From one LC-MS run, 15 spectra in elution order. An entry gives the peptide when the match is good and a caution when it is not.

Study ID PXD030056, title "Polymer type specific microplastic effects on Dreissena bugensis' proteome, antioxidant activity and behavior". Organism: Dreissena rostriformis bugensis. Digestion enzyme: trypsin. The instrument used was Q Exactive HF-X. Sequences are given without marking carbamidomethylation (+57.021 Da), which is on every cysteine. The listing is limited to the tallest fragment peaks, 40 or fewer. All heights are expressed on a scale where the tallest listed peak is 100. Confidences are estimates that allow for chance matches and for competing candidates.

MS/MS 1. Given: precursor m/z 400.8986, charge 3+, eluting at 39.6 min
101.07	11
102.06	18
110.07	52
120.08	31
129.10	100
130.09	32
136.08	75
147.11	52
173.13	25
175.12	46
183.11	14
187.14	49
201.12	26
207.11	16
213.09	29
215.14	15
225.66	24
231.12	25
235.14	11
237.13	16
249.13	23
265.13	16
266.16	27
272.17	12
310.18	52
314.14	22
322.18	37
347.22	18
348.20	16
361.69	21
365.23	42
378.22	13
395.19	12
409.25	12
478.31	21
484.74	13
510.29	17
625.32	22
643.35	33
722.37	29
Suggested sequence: KHVLPDTVYK isolated at M+1
Probability: 99%
Theoretical neutral mass: 1198.6710 Da
Share of listed intensity explained: 66%
Peak labels:
* 147.11 = y1
* 310.18 = y2
* 409.25 = y3
* 510.29 = y4
* 625.32 = y5
* 722.37 = y6
* 361.69 = y6^2
* 266.16 = b2
* 365.23 = b3
* 478.31 = b4
* 129.10 = y1-H2O
* 130.09 = y1-NH3
* 249.13 = b2-NH3
* 347.22 = b3-H2O
* 348.20 = b3-NH3
* 173.13 = internal TV-CO
* 183.11 = internal TV-H2O
* 201.12 = internal TV
* 213.09 = internal PD
* 237.13 = internal HV
* 314.14 = internal PDT
* 110.07 = H immonium
* 136.08 = Y immonium

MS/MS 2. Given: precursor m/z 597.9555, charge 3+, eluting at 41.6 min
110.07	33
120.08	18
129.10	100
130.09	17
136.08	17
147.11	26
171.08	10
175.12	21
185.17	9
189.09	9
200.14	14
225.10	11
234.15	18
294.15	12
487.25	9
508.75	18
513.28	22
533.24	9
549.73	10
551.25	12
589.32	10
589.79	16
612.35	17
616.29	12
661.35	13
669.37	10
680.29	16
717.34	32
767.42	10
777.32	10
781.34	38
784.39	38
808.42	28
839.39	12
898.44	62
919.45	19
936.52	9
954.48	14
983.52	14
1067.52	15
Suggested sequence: VREQVGDNITEQQ(deam)M(ox)K
Probability: 55%
Lower-ranked matches: VREQVGDNITEQ(deam)QM(ox)K, probability 45%
Positional isomers that this scan does not fully resolve.
Peak labels, assuming the first:
* 147.11 = y1
* 294.15 = y2
* 551.25 = y4
* 680.29 = y5
* 781.34 = y6
* 513.28 = b4
* 612.35 = b5
* 669.37 = b6
* 784.39 = b7
* 898.44 = b8
* 129.10 = y1-H2O
* 130.09 = y1-NH3
* 487.25 = y4-CH4SO
* 533.24 = y4-H2O
* 616.29 = y5-CH4SO
* 717.34 = y6-CH4SO
* 120.08 = b2-NH3^2

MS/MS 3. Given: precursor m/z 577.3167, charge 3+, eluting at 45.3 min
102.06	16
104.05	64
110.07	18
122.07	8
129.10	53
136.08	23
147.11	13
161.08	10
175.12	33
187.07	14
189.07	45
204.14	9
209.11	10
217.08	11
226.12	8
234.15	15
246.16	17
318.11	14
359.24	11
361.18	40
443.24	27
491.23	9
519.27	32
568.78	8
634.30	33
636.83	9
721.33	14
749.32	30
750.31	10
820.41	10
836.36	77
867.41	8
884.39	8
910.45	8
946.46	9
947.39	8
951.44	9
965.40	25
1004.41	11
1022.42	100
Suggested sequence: IDKVGGIVETNRPDSK isolated at M+2
Probability: 85%
Theoretical neutral mass: 1726.9214 Da
Share of listed intensity explained: 13%
Peak labels:
* 147.11 = y1
* 234.15 = y2
* 946.46 = y8
* 636.83 = y12^2
* 129.10 = y1-H2O
* 102.06 = E immonium

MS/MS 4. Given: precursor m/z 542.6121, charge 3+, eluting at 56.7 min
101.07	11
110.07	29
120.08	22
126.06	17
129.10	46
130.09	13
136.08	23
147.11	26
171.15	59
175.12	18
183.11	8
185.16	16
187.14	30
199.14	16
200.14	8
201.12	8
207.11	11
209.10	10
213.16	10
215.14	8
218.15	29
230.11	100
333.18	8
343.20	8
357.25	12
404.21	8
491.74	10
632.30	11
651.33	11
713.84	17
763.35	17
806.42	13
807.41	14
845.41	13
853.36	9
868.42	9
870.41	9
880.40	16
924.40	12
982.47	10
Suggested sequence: VVASDAHEELAVADAK isolated at M+1
Probability: 90%
Theoretical neutral mass: 1623.8104 Da
Share of listed intensity explained: 37%
Peak labels:
* 147.11 = y1
* 218.15 = y2
* 333.18 = y3
* 404.21 = y4
* 713.84 = y14^2
* 199.14 = b2
* 129.10 = y1-H2O
* 130.09 = y1-NH3
* 200.14 = y2-H2O
* 201.12 = y2-NH3
* 171.15 = a2
* 110.07 = H immonium

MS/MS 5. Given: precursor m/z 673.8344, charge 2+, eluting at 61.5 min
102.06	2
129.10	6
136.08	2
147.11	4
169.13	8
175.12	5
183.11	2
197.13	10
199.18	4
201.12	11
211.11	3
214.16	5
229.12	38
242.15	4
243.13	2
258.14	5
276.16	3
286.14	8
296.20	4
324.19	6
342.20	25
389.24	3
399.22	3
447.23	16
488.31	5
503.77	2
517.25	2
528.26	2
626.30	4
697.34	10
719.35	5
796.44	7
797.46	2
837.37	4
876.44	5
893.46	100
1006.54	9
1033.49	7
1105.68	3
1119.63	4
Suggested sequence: QGEEEDAEVIVK isolated at M+1
Probability: 40%
Lower-ranked matches: QKQNTAAEQAEK isolated at M+1, probability 5%
More than one peptide fits the precursor and some of the fragments.
Peak labels, assuming the first:
* 147.11 = y1
* 129.10 = y1-H2O
* 102.06 = E immonium

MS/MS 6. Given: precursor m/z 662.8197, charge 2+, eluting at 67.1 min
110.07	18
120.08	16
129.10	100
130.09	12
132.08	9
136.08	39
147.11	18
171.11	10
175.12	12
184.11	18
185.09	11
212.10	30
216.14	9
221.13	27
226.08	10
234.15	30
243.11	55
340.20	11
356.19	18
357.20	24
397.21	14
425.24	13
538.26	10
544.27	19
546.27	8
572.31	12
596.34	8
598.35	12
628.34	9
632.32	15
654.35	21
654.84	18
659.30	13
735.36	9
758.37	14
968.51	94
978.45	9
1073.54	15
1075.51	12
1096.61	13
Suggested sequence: TFPTMNPATSEK isolated at M+1
Probability: 80%
Peak labels:
* 147.11 = y1
* 632.32 = y6
* 978.45 = y9
* 1075.51 = y10
* 538.26 = y10^2
* 129.10 = y1-H2O
* 130.09 = y1-NH3
* 221.13 = a2
* 120.08 = F immonium

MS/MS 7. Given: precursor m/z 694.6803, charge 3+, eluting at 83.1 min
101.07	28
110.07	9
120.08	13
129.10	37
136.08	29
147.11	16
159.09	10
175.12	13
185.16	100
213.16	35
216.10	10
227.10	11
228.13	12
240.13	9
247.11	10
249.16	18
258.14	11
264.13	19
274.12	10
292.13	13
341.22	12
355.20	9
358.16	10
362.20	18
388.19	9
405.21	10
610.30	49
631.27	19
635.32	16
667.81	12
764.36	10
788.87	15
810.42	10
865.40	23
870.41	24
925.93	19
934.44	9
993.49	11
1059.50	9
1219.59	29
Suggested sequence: LVQYLEDPEKTESWSQK isolated at M+2
Probability: 99%
Theoretical neutral mass: 2079.0161 Da
Share of listed intensity explained: 84%
Peak labels:
* 147.11 = y1
* 362.20 = y3
* 635.32 = y5
* 764.36 = y6
* 865.40 = y7
* 993.49 = y8
* 1219.59 = y10
* 610.30 = y10^2
* 667.81 = y11^2
* 788.87 = y13^2
* 870.41 = y14^2
* 934.44 = y15^2
* 213.16 = b2
* 341.22 = b3
* 129.10 = y1-H2O
* 258.14 = y2-NH3
* 925.93 = y15-NH3^2
* 185.16 = a2
* 216.10 = internal SQ
* 227.10 = internal PE
* 228.13 = internal VQ
* 264.13 = internal QY-CO
* 274.12 = internal SW
* 292.13 = internal QY
* 355.20 = internal PEK
* 358.16 = internal LED
* 405.21 = internal QYL
* 101.07 = Q immonium
* 136.08 = Y immonium
* 159.09 = W immonium

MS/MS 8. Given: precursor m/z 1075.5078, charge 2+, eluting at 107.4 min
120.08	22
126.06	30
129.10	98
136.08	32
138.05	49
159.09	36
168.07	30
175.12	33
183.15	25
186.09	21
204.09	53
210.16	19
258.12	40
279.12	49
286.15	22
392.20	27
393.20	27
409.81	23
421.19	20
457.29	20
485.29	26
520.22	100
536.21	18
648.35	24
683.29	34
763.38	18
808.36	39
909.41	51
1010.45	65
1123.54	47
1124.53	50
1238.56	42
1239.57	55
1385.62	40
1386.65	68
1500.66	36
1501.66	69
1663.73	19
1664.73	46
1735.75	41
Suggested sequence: KVWAYDFDLTTGTMTNER isolated at M+2
Probability: 99%
Theoretical neutral mass: 2146.9994 Da
Share of listed intensity explained: 53%
Peak labels:
* 175.12 = y1
* 808.36 = y7
* 909.41 = y8
* 1010.45 = y9
* 1123.54 = y10
* 1238.56 = y11
* 1385.62 = y12
* 1500.66 = y13
* 1663.73 = y14
* 485.29 = b4
* 648.35 = b5
* 763.38 = b6
* 286.15 = y2-H2O
* 210.16 = b2-H2O
* 457.29 = a4
* 421.19 = internal WAY
* 120.08 = F immonium
* 136.08 = Y immonium
* 159.09 = W immonium
* 1124.53 = y10 isotope
* 1239.57 = y11 isotope
* 1501.66 = y13 isotope
* 1664.73 = y14 isotope

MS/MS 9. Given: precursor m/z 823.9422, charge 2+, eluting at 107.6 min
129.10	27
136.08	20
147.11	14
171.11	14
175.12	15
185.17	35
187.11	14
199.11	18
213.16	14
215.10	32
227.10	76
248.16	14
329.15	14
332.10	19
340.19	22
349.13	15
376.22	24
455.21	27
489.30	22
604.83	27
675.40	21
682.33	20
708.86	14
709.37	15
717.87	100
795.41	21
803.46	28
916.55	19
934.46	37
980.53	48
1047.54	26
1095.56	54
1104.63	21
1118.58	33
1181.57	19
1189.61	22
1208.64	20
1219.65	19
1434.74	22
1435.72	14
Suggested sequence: VDVNNSTIQSVLGATK isolated at M+1
Probability: 80%
Lower-ranked matches: VDVNN(deam)STIQSVLGATK, probability 15%
Deamidation and a 13C precursor both add about 1 Da.
Peak labels, assuming the first:
* 147.11 = y1
* 248.16 = y2
* 376.22 = y4
* 489.30 = y5
* 675.40 = y7
* 803.46 = y8
* 916.55 = y9
* 1104.63 = y11
* 215.10 = b2
* 129.10 = y1-H2O
* 187.11 = a2
* 329.15 = internal DVN

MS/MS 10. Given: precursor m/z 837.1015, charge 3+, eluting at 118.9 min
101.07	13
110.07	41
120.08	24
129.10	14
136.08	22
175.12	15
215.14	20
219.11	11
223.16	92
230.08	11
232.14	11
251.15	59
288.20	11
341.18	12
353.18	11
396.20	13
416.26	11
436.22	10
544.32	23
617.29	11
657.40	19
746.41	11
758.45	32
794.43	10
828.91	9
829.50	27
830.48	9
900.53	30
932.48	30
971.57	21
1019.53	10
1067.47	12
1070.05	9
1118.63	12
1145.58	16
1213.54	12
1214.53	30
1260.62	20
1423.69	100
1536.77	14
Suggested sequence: no reliable match

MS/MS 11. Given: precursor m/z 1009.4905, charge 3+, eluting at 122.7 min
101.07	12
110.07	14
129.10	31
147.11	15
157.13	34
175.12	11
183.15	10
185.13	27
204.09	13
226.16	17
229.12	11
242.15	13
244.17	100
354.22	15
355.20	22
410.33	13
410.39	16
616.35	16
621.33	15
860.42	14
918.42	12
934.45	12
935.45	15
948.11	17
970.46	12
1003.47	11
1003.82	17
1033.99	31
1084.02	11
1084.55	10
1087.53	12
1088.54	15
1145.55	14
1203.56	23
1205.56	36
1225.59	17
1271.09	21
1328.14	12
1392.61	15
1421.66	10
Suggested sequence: AILDAHDDIIDRNFEEAQVEDMIQPK isolated at M+1
Probability: 55%
Lower-ranked matches: AILDAHDDIIDRN(deam)FEEAQVEDMIQPK, probability 30%
Deamidation and a 13C precursor both add about 1 Da.
Peak labels, assuming the first:
* 147.11 = y1
* 244.17 = y2
* 616.35 = y5
* 860.42 = y7
* 1145.55 = y19^2
* 185.13 = b2
* 621.33 = b6
* 934.45 = b16^2
* 1033.99 = b18^2
* 1205.56 = b21^2
* 1271.09 = b22^2
* 129.10 = y1-H2O
* 226.16 = y2-H2O
* 354.22 = y3-H2O
* 355.20 = y3-NH3
* 157.13 = a2
* 229.12 = internal LD
* 242.15 = internal IQ
* 101.07 = Q immonium
* 110.07 = H immonium

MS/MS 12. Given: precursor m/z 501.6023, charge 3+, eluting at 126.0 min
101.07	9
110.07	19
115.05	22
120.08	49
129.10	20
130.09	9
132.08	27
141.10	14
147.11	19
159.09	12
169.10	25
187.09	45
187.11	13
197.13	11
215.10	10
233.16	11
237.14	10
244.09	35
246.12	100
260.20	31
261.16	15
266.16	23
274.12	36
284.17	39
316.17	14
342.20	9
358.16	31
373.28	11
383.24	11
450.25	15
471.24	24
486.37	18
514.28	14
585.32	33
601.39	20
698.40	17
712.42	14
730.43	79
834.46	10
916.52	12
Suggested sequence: VDQLEAFIAMVHK isolated at M+2
Probability: 99%
Theoretical neutral mass: 1499.7806 Da
Share of listed intensity explained: 35%
Peak labels:
* 147.11 = y1
* 284.17 = y2
* 383.24 = y3
* 514.28 = y4
* 585.32 = y5
* 698.40 = y6
* 916.52 = y8
* 215.10 = b2
* 129.10 = y1-H2O
* 130.09 = y1-NH3
* 266.16 = y2-H2O
* 450.25 = y8-NH3^2
* 187.11 = a2
* 316.17 = internal IAM
* 101.07 = Q immonium
* 110.07 = H immonium
* 120.08 = F immonium

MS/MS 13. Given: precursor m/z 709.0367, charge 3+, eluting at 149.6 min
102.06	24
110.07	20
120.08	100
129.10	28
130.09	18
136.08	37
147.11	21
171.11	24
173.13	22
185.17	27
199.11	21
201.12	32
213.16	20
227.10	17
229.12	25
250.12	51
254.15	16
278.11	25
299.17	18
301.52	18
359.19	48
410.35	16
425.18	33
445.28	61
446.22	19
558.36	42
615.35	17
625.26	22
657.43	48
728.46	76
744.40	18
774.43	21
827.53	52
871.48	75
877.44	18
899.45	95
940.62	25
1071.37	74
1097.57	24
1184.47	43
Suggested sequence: ADCHPMMNGGILVAVLGQLK isolated at M+1
Probability: 90%
Theoretical neutral mass: 2123.0690 Da
Share of listed intensity explained: 38%
Peak labels:
* 147.11 = y1
* 445.28 = y4
* 558.36 = y5
* 657.43 = y6
* 728.46 = y7
* 827.53 = y8
* 940.62 = y9
* 1071.37 = b10
* 1184.47 = b11
* 129.10 = y1-H2O
* 130.09 = y1-NH3
* 299.17 = internal LGQ
* 110.07 = H immonium

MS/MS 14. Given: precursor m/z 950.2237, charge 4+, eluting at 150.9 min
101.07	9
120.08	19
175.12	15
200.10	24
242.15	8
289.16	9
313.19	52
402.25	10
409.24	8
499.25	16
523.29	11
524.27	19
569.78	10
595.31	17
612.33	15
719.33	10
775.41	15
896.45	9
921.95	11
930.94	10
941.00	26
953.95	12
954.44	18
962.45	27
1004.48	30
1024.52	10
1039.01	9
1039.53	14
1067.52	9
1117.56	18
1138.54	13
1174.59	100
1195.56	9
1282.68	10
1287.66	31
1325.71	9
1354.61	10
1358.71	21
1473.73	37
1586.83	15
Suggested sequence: FQEHLQLQNVGINAANIGFSTLTM(ox)ESDKFICVR isolated at M+1
Probability: 80%
Lower-ranked matches: FQEHLQLQNVGIN(deam)AANIGFSTLTM(ox)ESDKFICVR, probability 5%
Deamidation and a 13C precursor both add about 1 Da.
Peak labels, assuming the first:
* 175.12 = y1
* 953.95 = y16^2
* 1067.52 = y18^2
* 1195.56 = y21^2
* 1174.59 = y31^3
* 896.45 = b7
* 1024.52 = b8
* 1138.54 = b9
* 569.78 = b9^2
* 921.95 = y16-CH4SO^2
* 1039.53 = b19-NH3^2
* 101.07 = Q immonium
* 120.08 = F immonium

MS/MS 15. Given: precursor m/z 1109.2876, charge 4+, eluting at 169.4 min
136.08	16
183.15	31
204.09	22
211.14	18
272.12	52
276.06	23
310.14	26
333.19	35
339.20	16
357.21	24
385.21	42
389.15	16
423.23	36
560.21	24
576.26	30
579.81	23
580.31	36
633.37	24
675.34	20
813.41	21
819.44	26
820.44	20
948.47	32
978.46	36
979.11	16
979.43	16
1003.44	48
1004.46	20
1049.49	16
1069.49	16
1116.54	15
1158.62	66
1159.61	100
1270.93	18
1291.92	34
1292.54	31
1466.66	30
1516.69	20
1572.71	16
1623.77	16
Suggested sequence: EAALIGSQGNFVTLVPDLYRGELATDN(deam)EEASHLMDNLDWK isolated at M+1
Probability: 30%
Lower-ranked matches: EAALIGSQGN(deam)FVTLVPDLYRGELATDNEEASHLMDNLDWK isolated at M+1, probability 10%; EAALIGSQGNFVTLVPDLYRGELATDNEEASHLMDNLDWK isolated at M+2, probability 10%; EAALIGSQGNFVTLVPDLYRGELATDNEEASHLMDN(deam)LDWK isolated at M+1, probability 5%
Deamidation and a 13C precursor both add about 1 Da.
Peak labels, assuming the first:
* 333.19 = y2
* 675.34 = y5
* 978.46 = y25^3
* 1516.69 = y26^2
* 1623.77 = y28^2
* 272.12 = b3
* 385.21 = b4
* 357.21 = a4
* 136.08 = Y immonium